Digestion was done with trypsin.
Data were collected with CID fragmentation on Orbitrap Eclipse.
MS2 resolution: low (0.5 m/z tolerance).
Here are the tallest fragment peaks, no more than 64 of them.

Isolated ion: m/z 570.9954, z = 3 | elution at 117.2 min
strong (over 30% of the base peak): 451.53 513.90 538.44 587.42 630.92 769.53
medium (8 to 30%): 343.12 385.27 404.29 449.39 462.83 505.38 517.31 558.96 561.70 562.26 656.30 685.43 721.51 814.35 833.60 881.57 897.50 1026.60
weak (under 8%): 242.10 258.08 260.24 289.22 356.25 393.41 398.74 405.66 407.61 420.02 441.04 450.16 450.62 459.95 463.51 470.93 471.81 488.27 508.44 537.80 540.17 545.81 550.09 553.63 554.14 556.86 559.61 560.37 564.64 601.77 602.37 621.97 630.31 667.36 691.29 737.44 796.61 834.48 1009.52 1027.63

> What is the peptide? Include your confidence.
[+304.2071]-FGFLQEFSK[+304.2071]
Reliability: confident
Next best: -

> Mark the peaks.
mz,ion
385.27,b4^2
449.39,b5^2
451.53,y1
462.83,y5-H2O^2
471.81,y5^2
513.90,b6^2
538.44,y2
587.42,b7^2
656.30,b3
685.43,y3
769.53,b4
814.35,y4
897.50,b5
1026.60,b6
1027.63,b6 13C

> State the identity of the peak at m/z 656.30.
Ion b3 is the peak at m/z 656.30: the first 3 residues (FGF), charge 1+.

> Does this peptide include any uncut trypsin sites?
It has none.